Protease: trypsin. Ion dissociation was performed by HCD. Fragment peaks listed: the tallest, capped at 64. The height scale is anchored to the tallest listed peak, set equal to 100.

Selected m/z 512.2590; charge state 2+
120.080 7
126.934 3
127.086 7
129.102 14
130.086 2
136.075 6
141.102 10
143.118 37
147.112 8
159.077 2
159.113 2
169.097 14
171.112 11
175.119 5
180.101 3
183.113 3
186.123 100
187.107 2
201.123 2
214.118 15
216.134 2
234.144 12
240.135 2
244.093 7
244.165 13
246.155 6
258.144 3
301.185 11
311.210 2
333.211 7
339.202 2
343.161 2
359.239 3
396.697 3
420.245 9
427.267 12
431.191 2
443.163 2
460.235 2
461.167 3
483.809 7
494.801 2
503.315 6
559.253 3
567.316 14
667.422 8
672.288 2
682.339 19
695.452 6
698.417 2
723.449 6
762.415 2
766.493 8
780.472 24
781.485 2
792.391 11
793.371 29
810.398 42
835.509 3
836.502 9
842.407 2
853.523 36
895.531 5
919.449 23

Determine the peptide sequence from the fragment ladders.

Precursor m/z 512.2590 at 2+ works out to 1022.503 Da neutral mass.

y ions, from the C-terminus, starting at water plus a proton (19.018):
y1 147.112: +128.094 = K
y2 234.144: +87.032 = S
y3 333.211: +99.067 = V
y4 420.245: +87.034 = S
y5 567.316: +147.071 = F
y6 682.339: +115.023 = D
y7 810.398: +128.059 = Q
Remaining mass between the last y ion and MH+: 213.11 = a gap that fits G + R, or N + V (order open)

The steps fix <gap 213.11>QDFSVSK, where a mass stands for residues that they leave open.

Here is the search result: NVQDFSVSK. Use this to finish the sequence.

The gap of 213.11 is NV, calculated 213.111.
Whole peptide: calculated 1022.503 Da, measured 1022.503.

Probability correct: 0.99
Peak identities:
  186.123 a2
  810.398 y7
  793.371 y7-NH3
  682.339 y6
  214.118 b2
  567.316 y5
  169.097 internal SV-H2O
  129.102 y1-H2O
  234.144 y2
  792.391 y7-H2O
  420.245 y4
  147.112 y1
  244.093 internal QD
  333.211 y3
  120.080 immonium F
  396.697 y7-H2O(2+)
  343.161 internal VQD
  130.086 y1-NH3
  159.113 internal SV-CO
  187.107 internal SV
  216.134 y2-H2O
Another precursor seems to contribute: GLSVRPLGPK, charge 2, m/z 512.32; its peaks: b2 171.112, y2 244.165, b3 258.144, y3 301.185, y6 667.422, b7 723.449, y7 766.493, b8 780.472, y8 853.523